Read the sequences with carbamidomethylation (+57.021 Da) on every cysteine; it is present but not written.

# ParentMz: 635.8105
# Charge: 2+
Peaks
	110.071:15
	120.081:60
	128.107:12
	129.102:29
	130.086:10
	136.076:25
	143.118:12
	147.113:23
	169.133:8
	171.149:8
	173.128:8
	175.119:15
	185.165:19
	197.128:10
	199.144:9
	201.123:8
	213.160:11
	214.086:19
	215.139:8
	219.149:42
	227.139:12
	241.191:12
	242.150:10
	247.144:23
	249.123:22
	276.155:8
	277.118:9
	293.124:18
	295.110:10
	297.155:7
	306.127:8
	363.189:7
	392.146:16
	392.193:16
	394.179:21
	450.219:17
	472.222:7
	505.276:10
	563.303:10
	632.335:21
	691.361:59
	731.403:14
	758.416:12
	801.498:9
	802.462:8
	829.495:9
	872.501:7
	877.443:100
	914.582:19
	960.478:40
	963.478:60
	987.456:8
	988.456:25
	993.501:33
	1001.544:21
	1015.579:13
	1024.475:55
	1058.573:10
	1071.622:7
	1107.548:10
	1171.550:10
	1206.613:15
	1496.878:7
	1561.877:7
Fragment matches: imm F 120.08, y1-H2O 129.10, y1-NH3 130.09, y1 147.11, a2 219.15, GAL internal 242.15, b2 247.14, y2 276.16, y3 363.19, b3 394.18, y4 450.22, y5 563.30, y7 691.36, y8 877.44, y9-CH4SO 960.48, y9 1024.48, y10-CH4SO 1107.55, y10 1171.55
Peptide call: VFM[Oxidation]WGALSSEK - confident
Elemental formula: C58H87N13O17S
Intensity explained: 45%
Backbone bonds with an ion: 9 of 10
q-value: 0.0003

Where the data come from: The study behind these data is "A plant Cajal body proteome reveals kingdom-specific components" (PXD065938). The sample was prepared from Nicotiana benthamiana. Proteins were proteolysed with trypsin. Multiply charged fragments may be listed at their singly charged m/z, since the data were charge-deconvoluted.